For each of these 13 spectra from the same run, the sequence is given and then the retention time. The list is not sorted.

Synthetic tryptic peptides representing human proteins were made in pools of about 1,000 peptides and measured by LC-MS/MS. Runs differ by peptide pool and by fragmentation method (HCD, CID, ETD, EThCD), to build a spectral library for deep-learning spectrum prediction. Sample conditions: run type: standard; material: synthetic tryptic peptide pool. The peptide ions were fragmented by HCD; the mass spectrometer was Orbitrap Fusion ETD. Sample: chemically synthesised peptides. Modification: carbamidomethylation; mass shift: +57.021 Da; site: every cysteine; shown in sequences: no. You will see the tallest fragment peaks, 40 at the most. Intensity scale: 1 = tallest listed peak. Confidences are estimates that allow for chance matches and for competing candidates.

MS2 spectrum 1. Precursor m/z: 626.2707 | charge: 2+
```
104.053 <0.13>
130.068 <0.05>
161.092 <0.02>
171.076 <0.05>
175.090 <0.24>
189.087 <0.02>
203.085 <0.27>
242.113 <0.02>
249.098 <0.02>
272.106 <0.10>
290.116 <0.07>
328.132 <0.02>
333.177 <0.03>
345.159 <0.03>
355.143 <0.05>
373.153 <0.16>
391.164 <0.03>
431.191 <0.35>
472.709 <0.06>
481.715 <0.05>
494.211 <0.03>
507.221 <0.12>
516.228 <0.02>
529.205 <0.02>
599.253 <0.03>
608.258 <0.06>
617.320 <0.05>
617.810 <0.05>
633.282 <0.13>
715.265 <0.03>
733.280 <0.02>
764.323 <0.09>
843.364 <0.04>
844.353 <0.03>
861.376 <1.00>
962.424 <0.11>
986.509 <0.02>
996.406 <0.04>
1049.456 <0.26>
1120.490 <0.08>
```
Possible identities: {"MASTPMGNEGEK": 0.99}
Ion assignments: imm. M 104.053, ST-CO internal 161.092, ST-H2O internal 171.076, a2 175.090, ST internal 189.087, b2 203.085, b3-H2O 272.106, b3 290.116, y3 333.177, b4-H2O 373.153, b4 391.164, y8 2+ 431.191, y9-H2O 2+ 472.709, y9 2+ 481.715, y10-H2O 2+ 516.228, PMGNE internal 529.205, y6 633.282, y7 764.323, y8-H2O 843.364, y8-NH3 844.353, y8 861.376, y9 962.424, y10 1049.456, y11 1120.490
Retention time: 17.8 min

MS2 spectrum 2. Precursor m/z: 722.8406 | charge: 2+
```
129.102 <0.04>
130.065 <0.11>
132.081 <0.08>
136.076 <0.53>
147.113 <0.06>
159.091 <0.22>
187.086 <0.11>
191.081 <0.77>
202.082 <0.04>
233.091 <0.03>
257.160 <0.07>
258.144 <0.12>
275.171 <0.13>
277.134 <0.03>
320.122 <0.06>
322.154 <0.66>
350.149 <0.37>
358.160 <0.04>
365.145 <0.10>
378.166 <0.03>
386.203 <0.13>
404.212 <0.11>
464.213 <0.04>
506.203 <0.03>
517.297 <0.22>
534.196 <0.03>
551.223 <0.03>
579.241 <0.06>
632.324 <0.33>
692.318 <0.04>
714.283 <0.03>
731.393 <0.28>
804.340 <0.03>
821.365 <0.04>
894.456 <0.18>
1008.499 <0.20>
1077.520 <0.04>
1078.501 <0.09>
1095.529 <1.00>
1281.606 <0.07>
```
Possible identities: {"YWSNYVDLEQK": 0.99}
Ion assignments: y1-H2O 129.102, imm. Y 136.076, y1 147.113, imm. W 159.091, SN internal 202.082, y2-H2O 257.160, y2-NH3 258.144, y2 275.171, a2 322.154, b2 350.149, DLE internal 358.160, SNY internal 365.145, YVD internal 378.166, y3-H2O 386.203, y3 404.212, SNYV internal 464.213, y4 517.297, b4-NH3 534.196, b4 551.223, y5 632.324, b5 714.283, y6 731.393, y7 894.456, y8 1008.499, y9-H2O 1077.520, y9-NH3 1078.501, y9 1095.529, y10 1281.606
Retention time: 36.9 min

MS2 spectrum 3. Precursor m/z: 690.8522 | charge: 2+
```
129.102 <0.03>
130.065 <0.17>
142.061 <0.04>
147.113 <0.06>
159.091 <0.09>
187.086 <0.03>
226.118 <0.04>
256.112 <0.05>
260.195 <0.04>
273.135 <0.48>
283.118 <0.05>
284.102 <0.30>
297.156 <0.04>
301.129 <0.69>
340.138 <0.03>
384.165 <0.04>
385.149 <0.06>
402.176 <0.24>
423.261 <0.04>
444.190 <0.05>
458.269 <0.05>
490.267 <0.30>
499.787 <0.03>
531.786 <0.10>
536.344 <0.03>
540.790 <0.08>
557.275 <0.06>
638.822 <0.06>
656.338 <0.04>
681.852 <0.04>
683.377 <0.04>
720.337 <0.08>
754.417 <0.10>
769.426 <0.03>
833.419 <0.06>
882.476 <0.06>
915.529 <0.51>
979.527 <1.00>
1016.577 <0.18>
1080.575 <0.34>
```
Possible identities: {"NWTPQAM(ox)LYLK": 0.99}
Ion assignments: y1-H2O 129.102, y1 147.113, imm. W 159.091, PQ internal 226.118, y2 260.195, a2 273.135, b2-H2O 283.118, b2-NH3 284.102, PQA internal 297.156, b2 301.129, b3-H2O 384.165, b3-NH3 385.149, b3 402.176, y3 423.261, PQAM(ox) internal 444.190, y8-CH4SO 2+ 458.269, y8 2+ 490.267, y9-H2O 2+ 531.786, y4 536.344, y9 2+ 540.790, PQAM(ox)L internal 557.275, prec-H2O 2+ 681.852, y5 683.377, PQAM(ox)LY internal 720.337, y6 754.417, y7 882.476, y8-CH4SO 915.529, y8 979.527, y9-CH4SO 1016.577, y9 1080.575
Retention time: 39.0 min

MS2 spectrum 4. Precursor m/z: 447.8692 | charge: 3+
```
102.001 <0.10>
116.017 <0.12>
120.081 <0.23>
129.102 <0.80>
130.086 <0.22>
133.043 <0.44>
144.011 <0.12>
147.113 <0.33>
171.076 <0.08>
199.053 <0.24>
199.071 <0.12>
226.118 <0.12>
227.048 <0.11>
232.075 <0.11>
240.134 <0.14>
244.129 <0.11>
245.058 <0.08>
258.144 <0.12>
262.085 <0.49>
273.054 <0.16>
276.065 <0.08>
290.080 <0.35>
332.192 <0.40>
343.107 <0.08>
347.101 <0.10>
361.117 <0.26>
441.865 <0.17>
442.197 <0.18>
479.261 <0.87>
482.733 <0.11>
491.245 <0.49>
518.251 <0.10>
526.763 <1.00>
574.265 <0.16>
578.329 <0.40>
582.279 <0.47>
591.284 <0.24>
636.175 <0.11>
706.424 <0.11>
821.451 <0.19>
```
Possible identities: {"CEACDKVFGQK": 0.99}
Ion assignments: imm. F 120.081, y1-H2O 129.102, y1-NH3 130.086, a1 133.043, y1 147.113, AC internal 232.075, y4 2+ 240.134, DK internal 244.129, y2-NH3 258.144, a2 262.085, CD internal 276.065, b2 290.080, y3 332.192, b3-H2O 343.107, ACD internal 347.101, b3 361.117, prec-H2O 3+ 441.865, prec-NH3 3+ 442.197, y4 479.261, y8-NH3 2+ 482.733, y8 2+ 491.245, y9-NH3 2+ 518.251, y9 2+ 526.763, y5 578.329, y10-H2O 2+ 582.279, y10 2+ 591.284, b5 636.175, y6 706.424, y7 821.451
Retention time: 19.1 min

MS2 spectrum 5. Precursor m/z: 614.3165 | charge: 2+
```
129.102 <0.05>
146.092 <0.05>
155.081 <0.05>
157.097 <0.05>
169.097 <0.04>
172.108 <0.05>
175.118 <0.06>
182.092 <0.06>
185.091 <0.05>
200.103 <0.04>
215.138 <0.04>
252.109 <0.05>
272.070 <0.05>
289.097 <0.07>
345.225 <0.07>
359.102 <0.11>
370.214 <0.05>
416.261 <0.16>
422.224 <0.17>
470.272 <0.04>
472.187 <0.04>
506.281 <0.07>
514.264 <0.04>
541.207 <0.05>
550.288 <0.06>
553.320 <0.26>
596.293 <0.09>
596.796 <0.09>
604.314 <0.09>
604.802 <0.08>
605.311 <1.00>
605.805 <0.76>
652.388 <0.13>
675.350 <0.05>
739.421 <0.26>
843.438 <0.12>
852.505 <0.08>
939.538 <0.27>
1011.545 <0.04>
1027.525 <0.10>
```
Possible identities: {"QCSLSVHAGIR": 0.99}
Ion assignments: y1 175.118, b2-NH3 272.070, b2 289.097, y3 345.225, b3-NH3 359.102, y7 2+ 370.214, y4 416.261, y9 2+ 470.272, b4-NH3 472.187, y10 2+ 550.288, y5 553.320, prec-H2O 2+ 605.311, prec-NH3 2+ 605.805, y6 652.388, y7 739.421, y8 852.505, y9 939.538
Retention time: 22.6 min

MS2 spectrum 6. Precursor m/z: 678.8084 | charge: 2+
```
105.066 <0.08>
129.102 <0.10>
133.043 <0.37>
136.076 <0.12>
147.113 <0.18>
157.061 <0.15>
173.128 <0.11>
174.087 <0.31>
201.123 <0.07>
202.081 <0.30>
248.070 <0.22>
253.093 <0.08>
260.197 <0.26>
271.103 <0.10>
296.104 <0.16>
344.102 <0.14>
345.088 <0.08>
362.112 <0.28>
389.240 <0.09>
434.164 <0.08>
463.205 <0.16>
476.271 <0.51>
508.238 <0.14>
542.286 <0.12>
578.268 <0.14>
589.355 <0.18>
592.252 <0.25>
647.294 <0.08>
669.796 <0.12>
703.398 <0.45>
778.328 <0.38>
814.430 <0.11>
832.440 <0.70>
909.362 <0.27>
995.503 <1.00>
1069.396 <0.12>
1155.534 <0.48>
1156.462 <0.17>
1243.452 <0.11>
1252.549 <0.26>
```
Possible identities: {"NSCYENISELK": 0.99}
Ion assignments: y1-H2O 129.102, imm. C(cam) 133.043, imm. Y 136.076, y1 147.113, IS-CO internal 173.128, a2 174.087, IS internal 201.123, b2 202.081, SC internal 248.070, y2 260.197, b3-H2O 344.102, b3-NH3 345.088, b3 362.112, y3 389.240, y4 476.271, y9 2+ 578.268, y5 589.355, prec-H2O 2+ 669.796, y6 703.398, y7-H2O 814.430, y7 832.440, y8 995.503, y9 1155.534
Retention time: 29.1 min

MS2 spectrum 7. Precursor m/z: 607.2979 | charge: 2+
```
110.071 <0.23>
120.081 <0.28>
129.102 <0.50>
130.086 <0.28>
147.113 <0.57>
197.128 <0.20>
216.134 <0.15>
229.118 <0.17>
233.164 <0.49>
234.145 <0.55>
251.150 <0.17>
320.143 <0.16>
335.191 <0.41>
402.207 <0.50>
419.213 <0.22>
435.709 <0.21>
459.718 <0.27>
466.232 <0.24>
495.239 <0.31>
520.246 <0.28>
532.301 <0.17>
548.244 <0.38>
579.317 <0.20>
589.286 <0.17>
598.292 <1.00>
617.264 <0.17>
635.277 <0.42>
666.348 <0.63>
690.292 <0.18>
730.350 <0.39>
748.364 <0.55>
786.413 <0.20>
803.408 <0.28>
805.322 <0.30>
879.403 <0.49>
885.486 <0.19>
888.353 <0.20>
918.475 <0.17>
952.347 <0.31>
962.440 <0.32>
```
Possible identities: {"(pyro)-QIADHSLMTSK": 0.99}
Ion assignments: imm. H 110.071, y1-H2O 129.102, y1-NH3 130.086, y1 147.113, a2 197.128, y2-H2O 216.134, y2 234.145, y3 335.191, y7 2+ 402.207, y8 2+ 459.718, y4 466.232, y9 2+ 495.239, a5 520.246, b5 548.244, y5 579.317, prec-H2O 2+ 598.292, b6-H2O 617.264, b6 635.277, y6 666.348, b7-H2O 730.350, b7 748.364, y7 803.408, b8 879.403, b9-H2O 962.440
Retention time: 29.3 min

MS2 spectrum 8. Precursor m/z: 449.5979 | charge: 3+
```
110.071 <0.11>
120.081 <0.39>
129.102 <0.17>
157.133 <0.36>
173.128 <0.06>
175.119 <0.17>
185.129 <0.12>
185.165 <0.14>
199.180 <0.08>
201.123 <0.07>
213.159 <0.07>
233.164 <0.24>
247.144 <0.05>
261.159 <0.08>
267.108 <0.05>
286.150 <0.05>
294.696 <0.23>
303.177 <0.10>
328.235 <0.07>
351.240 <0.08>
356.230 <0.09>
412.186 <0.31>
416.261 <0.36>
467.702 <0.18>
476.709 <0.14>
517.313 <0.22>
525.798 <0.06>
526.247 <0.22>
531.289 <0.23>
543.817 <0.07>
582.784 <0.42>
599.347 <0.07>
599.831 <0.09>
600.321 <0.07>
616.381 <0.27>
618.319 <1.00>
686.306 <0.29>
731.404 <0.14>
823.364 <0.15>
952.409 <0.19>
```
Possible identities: {"FIKQVLSDLQR": 0.99}
Ion assignments: imm. F 120.081, LS-CO internal 173.128, y1 175.119, VL-CO internal 185.165, LS internal 201.123, VL internal 213.159, a2 233.164, b2 261.159, y2-NH3 286.150, y2 303.177, b6-H2O 2+ 356.230, y3 416.261, b4 517.313, y4 531.289, y9 2+ 543.817, b5 616.381, y5 618.319, y6 731.404
Retention time: 36.7 min

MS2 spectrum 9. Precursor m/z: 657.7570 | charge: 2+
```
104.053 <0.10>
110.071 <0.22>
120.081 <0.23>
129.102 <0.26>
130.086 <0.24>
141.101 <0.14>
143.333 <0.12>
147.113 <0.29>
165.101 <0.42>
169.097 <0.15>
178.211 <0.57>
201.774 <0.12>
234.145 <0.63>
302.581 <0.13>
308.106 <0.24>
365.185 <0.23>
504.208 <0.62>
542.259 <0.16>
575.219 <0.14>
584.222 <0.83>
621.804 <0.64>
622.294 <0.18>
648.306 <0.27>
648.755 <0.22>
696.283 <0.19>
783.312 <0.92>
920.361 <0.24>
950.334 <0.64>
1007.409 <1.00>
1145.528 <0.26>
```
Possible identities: {"FCSHSSEDMSK": 0.99}
Ion assignments: imm. M 104.053, imm. H 110.071, imm. F 120.081, y1-H2O 129.102, y1-NH3 130.086, y1 147.113, y2 234.145, b2 308.106, y3 365.185, y9 2+ 504.208, y10-H2O 2+ 575.219, y10 2+ 584.222, prec-H2O 2+ 648.755, y6 696.283, y7 783.312, b8 950.334, y9 1007.409
Retention time: 12.4 min

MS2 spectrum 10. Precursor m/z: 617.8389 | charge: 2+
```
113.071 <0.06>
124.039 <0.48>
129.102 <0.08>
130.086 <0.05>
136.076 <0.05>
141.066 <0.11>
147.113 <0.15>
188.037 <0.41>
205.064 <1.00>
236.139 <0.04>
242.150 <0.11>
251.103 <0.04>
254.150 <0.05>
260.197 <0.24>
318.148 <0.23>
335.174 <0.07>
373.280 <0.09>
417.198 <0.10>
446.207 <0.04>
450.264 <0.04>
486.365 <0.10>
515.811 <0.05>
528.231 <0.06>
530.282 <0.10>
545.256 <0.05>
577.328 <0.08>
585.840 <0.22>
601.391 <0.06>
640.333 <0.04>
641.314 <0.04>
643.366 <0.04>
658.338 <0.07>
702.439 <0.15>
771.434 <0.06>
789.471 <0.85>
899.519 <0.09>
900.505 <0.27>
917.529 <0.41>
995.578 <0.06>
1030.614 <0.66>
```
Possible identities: {"GM(ox)LQSTDLILK": 0.99}
Ion assignments: y1-H2O 129.102, y1-NH3 130.086, b2-CH4SO 141.066, y1 147.113, b2 205.064, LQ internal 242.150, b3-CH4SO 254.150, y2 260.197, b3 318.148, y3 373.280, STDL internal 417.198, b4 446.207, y8-H2O 2+ 450.264, y4 486.365, y9 2+ 515.811, prec-CH4SO 2+ 585.840, y5 601.391, y6 702.439, y7 789.471, y8-H2O 899.519, y8-NH3 900.505, y8 917.529, y9 1030.614
Retention time: 35.9 min

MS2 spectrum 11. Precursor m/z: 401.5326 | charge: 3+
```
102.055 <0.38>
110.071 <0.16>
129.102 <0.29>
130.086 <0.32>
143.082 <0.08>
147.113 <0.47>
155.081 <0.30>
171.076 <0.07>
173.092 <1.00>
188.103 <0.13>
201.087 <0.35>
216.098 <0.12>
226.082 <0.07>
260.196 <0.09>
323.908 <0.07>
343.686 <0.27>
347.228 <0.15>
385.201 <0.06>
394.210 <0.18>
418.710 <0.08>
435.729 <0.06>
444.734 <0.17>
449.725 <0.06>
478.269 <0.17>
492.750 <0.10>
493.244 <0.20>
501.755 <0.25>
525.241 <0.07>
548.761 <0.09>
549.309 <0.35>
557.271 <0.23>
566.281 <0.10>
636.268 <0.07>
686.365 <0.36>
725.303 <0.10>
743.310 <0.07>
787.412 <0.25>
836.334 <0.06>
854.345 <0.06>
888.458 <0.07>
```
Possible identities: {"AENTTHAMSIK": 0.99}
Ion assignments: imm. E 102.055, imm. H 110.071, y1-H2O 129.102, y1-NH3 130.086, y1 147.113, a2 173.092, NT-CO internal 188.103, b2 201.087, NT internal 216.098, y2 260.196, y6 2+ 343.686, y3 347.228, y7-H2O 2+ 385.201, y7 2+ 394.210, y8-H2O 2+ 435.729, y8 2+ 444.734, y4 478.269, y9-H2O 2+ 492.750, y9-NH3 2+ 493.244, y9 2+ 501.755, y5 549.309, y10-H2O 2+ 557.271, y10 2+ 566.281, b6-H2O 636.268, y6 686.365, y7 787.412, y8 888.458
Retention time: 16.0 min

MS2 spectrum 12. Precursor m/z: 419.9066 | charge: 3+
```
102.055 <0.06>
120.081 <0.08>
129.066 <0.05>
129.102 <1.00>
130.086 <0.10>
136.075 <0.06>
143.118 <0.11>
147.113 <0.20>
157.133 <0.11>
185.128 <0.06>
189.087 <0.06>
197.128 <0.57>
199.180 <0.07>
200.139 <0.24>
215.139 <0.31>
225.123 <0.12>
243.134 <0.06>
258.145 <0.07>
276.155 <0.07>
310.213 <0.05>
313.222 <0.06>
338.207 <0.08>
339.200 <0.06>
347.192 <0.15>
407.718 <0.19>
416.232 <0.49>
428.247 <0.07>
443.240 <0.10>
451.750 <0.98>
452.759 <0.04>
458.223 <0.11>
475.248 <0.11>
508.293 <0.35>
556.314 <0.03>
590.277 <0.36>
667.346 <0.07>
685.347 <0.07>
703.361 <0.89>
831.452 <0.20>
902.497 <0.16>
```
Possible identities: {"ELIAKLDQAEK": 0.99}
Ion assignments: a1 102.055, y1-H2O 129.102, y1-NH3 130.086, y1 147.113, IA-CO internal 157.133, IA internal 185.128, AK internal 200.139, a2 215.139, b2-H2O 225.123, b2 243.134, y2-H2O 258.145, y2 276.155, IAK internal 313.222, b3-H2O 338.207, y9 3+ 339.200, y3 347.192, y7-NH3 2+ 407.718, y7 2+ 416.232, AKLD internal 428.247, y8-NH3 2+ 443.240, y8 2+ 451.750, y4-NH3 458.223, y4 475.248, y9 2+ 508.293, y5 590.277, y6-H2O 685.347, y6 703.361, y7 831.452, y8 902.497
Retention time: 26.7 min

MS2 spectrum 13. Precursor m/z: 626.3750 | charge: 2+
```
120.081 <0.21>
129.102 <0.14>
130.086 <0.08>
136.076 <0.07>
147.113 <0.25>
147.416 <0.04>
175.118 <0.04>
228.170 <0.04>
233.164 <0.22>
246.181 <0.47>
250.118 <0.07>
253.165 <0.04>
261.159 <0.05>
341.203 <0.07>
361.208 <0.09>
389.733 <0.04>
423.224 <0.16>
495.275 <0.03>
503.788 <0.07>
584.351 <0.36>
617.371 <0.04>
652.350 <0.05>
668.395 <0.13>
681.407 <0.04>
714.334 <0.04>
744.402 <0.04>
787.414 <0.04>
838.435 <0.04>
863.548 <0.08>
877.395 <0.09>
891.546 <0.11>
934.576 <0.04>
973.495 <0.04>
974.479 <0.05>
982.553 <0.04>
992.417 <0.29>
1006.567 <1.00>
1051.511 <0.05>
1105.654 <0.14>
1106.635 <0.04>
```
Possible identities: {"LRLSNPPIDVK": 0.99}
Ion assignments: y1-H2O 129.102, y1-NH3 130.086, y1 147.113, y2-H2O 228.170, y2 246.181, b2-NH3 253.165, b6 2+ 341.203, y3 361.208, b7 2+ 389.733, PPID internal 423.224, b9-NH3 2+ 495.275, b9 2+ 503.788, b5 584.351, prec-H2O 2+ 617.371, y6 668.395, b6 681.407, a8 863.548, b8 891.546, y9 982.553, b9 1006.567, b10 1105.654
Retention time: 31.4 min